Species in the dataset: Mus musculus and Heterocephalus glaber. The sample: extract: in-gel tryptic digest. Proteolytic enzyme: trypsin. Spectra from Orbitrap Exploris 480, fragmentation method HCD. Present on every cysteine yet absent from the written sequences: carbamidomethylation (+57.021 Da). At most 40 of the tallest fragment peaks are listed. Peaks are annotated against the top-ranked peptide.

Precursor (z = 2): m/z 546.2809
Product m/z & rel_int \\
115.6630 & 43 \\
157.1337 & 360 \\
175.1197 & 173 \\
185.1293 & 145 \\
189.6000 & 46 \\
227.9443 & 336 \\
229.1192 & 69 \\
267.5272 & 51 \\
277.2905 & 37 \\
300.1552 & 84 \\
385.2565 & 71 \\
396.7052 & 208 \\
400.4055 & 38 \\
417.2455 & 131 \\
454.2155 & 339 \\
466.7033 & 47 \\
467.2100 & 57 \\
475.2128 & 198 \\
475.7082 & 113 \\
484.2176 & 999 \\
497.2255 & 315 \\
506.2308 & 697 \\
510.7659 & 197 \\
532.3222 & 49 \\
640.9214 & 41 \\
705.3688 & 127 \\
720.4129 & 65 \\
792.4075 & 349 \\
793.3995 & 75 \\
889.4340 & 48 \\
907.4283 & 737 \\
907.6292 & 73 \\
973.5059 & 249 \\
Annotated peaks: 175.1197 y1 +R, 417.2455 y3 +IE, 705.3688 y5 +CK, 792.4075 y6 +S, 396.7052 y6++, 907.4283 y7 +D, 454.2155 y7++, 510.7659 y8++ +L, 185.1293 b2 +AL, 300.1552 b3 +D, 889.4340 y7-H2O, 157.1337 a2, 229.1192 internal-LD
Leading candidate: ALDSCKIER
Certainty: 0.99
Modified residues: only the fixed ones
Chemical formula: C44H78N14O16S
Calculated mass: 1090.5441 Da
Mass error: +2.9 ppm
Bond coverage: 6 of 8
Neutral mass: 1090.547 Da